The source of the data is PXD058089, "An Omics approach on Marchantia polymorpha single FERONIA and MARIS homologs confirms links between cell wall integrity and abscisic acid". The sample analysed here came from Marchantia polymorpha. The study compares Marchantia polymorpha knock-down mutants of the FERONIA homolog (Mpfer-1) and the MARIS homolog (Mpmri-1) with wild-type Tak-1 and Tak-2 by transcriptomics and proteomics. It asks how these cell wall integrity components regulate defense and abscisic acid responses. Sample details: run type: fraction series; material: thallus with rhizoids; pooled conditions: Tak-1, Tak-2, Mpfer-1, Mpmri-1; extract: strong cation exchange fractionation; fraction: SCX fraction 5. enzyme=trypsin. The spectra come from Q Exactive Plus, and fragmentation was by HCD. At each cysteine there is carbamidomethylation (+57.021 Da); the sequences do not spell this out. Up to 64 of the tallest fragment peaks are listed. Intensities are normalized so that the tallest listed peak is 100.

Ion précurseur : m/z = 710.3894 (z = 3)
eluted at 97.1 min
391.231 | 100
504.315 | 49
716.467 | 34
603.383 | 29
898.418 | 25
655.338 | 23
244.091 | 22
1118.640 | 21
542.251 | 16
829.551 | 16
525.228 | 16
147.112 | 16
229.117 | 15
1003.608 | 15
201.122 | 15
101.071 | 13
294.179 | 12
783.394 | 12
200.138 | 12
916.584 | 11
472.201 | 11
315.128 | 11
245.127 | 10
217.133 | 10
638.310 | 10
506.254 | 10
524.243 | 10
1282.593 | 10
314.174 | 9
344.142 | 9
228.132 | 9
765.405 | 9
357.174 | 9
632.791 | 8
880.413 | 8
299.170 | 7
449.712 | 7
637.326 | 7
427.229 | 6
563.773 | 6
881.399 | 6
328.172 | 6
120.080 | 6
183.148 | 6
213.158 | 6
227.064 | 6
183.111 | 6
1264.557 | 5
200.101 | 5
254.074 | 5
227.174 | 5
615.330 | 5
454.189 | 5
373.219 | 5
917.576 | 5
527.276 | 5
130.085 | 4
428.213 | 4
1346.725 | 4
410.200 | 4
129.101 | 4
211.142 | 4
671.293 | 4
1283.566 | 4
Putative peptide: QVAQDIQDLDSSLLVLPFK
Conf.: high, 99%
Molecular formula: C96H157N23O31; Calculated mass: 2128.1416 Da; Explained intensity: 87%; Bonds covered: 17 of 18; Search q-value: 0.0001; Observed mass: 2128.146 Da; Stretches of unproven order: Q1-V2
Peak identities: a1 = 101.071; imm. F = 120.080; y1-18 = 129.101; y1-17 = 130.085; y1 = 147.112; internal-SL-18 = 183.111; internal-LP-28 = 183.148; internal-AQ = 200.101; a2 = 200.138; internal-SL = 201.122; internal-LP = 211.142; internal-LV = 213.158; internal-PF-28 = 217.133; internal-LL = 227.174; b2 = 228.132; internal-DI = 229.117; internal-QD = 244.091; internal-PF = 245.127; y2 = 294.179; b3 = 299.170; internal-AQD = 315.128; internal-DLD = 344.142; internal-QDI = 357.174; y3-18 = 373.219; y3 = 391.231; b4-17 = 410.200; b4 = 427.229; internal-AQDI = 428.213; internal-DIQD = 472.201; y4 = 504.315; b5-18 = 524.243; b5-17 = 525.228; b5 = 542.251; y5 = 603.383; b6-18 = 637.326; b6-17 = 638.310; b6 = 655.338; y6 = 716.467; b7 = 783.394; y7 = 829.551; b8-18 = 880.413; b8-17 = 881.399; b8 = 898.418; y8 = 916.584; y9 = 1003.608; y10 = 1118.640; b12-18 = 1282.593; b12-17 = 1283.566